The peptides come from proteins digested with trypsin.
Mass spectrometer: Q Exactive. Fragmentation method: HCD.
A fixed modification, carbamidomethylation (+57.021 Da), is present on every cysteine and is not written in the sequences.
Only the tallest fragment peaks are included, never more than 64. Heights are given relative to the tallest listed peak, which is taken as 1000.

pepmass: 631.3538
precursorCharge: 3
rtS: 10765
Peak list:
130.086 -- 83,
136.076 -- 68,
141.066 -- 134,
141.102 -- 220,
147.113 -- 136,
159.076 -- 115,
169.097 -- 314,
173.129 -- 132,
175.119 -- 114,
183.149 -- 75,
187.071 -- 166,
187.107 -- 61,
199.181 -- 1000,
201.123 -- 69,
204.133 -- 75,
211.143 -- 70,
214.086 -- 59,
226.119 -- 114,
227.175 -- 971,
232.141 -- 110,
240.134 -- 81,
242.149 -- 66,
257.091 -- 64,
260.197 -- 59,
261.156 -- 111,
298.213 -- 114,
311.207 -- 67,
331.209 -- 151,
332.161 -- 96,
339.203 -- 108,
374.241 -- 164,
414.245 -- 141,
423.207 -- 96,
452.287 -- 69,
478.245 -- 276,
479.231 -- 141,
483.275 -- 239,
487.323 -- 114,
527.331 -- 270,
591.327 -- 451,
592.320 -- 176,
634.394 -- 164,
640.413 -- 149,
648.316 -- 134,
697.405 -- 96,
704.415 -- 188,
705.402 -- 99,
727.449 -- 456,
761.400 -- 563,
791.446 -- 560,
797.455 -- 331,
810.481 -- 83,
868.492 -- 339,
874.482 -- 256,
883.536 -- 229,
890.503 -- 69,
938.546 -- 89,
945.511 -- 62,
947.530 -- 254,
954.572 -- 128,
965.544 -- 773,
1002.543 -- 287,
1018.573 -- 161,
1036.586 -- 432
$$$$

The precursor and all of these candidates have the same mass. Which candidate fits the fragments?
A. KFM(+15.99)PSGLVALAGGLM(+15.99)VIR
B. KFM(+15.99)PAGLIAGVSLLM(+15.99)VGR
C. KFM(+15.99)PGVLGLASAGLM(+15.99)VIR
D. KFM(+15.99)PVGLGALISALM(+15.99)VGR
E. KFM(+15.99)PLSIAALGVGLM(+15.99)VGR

Option B: KFM(+15.99)PAGLIAGVSLLM(+15.99)VGR. b and y ions with a match: 3 for A, 16 for B, 3 for C, 6 for D and 6 for E.

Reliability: very strong
Ion assignments: 761.400 b7, 791.446 y7, 727.449 y7-CH4SO, 591.327 y5, 1002.543 b10, 478.245 y4, 527.331 y5-CH4SO, 874.482 b8, 947.530 y9, 883.536 y9-CH4SO, 704.415 y6, 1018.573 y10, 331.209 y3, 640.413 y6-CH4SO, 414.245 y4-CH4SO, 648.316 b6, 954.572 y10-CH4SO, 175.119 y1, 226.119 int PAG, 232.141 y2, 339.203 int PAGL, 697.405 b7-CH4SO, 423.207 b3, 938.546 b10-CH4SO, 810.481 b8-CH4SO, 890.503 y8, 452.287 int PAGLI, 242.149 int AGL, 945.511 b9
Looks chimeric with: LLAPAYFILGGK, 2+, precursor 631.88. Ions: 147.113 y1, 204.133 y2, 227.175 b2, 261.156 y3, 298.213 b3, 374.241 y4, 487.323 y5, 634.394 y6, 797.455 y7, 868.492 y8, 965.544 y9, 1036.586 y10